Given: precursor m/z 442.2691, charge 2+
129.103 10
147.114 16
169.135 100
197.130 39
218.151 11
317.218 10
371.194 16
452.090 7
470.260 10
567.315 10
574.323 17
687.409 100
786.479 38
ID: PVLEQVAK
ID confidence: secure
Also possible: -
Modified residues: none
Elemental formula: C40H70N10O12
Monoisotopic mass: 882.5175 Da
Precursor mass error: +7.0 ppm
Bonds covered: 6 of 7
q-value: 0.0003
Observed mass: 882.524 Da
Termini: one end was not made by the enzyme
Order not fixed by the main ion series: E4-Q5
Identified fragments: 129.103 (y1-18), 147.114 (y1), 169.135 (a2), 197.130 (b2), 218.151 (y2), 317.218 (y3), 371.194 (LEQ internal), 567.315 (b5), 574.323 (y5), 687.409 (y6), 786.479 (y7)

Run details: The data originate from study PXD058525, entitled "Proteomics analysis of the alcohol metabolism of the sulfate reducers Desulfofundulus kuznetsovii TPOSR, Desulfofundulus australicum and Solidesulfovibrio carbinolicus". Experimental condition: material: cells; genotype: wild type; treatment: electron donor: ethanol; dose: 20 mM; medium: sulfate basal medium with cobalt and vitamin B12; time: mid-exponential phase. Digestion of the proteins employed trypsin. The instrument was Orbitrap Exploris 480, and the fragmentation method was HCD.